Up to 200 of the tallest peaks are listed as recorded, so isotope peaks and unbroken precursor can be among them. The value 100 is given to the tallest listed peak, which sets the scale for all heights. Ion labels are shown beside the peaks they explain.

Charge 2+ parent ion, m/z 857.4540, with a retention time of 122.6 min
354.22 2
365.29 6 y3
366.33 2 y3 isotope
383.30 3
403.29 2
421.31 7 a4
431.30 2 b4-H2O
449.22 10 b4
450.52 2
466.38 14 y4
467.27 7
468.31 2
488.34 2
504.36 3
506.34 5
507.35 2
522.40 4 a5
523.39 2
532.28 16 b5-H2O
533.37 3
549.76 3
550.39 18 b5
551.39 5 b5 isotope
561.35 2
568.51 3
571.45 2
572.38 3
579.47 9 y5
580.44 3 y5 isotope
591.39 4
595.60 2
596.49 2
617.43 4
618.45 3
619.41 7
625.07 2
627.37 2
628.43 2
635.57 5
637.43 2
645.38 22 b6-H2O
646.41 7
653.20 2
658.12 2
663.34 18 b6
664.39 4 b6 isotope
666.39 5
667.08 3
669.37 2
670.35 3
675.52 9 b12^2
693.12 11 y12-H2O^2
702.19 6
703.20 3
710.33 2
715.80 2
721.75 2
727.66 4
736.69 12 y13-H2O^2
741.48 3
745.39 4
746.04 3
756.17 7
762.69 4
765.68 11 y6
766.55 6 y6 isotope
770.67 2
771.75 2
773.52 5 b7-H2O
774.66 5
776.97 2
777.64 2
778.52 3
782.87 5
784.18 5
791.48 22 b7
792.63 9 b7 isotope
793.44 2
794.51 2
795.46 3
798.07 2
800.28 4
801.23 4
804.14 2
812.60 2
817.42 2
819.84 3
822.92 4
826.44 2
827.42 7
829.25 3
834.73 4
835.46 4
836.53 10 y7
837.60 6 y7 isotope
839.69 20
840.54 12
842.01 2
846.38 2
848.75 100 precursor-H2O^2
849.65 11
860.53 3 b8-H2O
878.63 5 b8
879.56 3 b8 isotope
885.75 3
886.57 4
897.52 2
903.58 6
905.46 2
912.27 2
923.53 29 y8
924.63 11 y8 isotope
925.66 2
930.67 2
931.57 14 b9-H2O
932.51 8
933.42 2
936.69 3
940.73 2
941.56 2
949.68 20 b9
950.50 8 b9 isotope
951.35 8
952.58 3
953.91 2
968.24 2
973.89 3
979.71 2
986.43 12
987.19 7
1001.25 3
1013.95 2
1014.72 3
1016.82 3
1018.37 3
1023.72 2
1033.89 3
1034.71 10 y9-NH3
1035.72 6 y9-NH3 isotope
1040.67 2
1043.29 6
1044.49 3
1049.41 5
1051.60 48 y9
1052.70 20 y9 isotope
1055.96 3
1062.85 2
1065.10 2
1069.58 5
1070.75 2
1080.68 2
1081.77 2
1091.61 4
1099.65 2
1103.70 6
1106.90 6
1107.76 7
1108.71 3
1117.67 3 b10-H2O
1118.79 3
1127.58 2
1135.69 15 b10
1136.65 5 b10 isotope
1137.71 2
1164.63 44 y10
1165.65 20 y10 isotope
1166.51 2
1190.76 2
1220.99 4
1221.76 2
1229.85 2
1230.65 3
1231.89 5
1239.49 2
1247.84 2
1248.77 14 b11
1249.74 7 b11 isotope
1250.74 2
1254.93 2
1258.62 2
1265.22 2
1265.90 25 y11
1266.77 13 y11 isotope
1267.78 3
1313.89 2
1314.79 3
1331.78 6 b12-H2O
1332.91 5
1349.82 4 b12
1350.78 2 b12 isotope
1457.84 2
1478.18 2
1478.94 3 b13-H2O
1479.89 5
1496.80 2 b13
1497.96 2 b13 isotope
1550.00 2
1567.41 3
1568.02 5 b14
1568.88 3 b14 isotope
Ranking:
  [-17.0265]-QLSHTIQSAWITFAK (0.99)
Elemental formula: C80H120N20O22
Share of listed intensity explained: 58%
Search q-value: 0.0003
Protein: Para-nitrobenzyl esterase (pnbA, P37967)
Protein's organism: Bacillus subtilis
Neutral mass: 1712.893 Da

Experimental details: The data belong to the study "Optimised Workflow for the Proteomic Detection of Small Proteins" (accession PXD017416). This sample is of Bacillus subtilis subsp. subtilis str. 168 origin. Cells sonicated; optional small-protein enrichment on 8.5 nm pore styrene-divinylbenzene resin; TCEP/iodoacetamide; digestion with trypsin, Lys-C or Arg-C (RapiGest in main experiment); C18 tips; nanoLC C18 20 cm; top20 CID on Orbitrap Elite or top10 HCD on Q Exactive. Protease for the digest: trypsin. Fragmentation | CID. Low-resolution MS/MS; allow 0.5 m/z on fragment masses.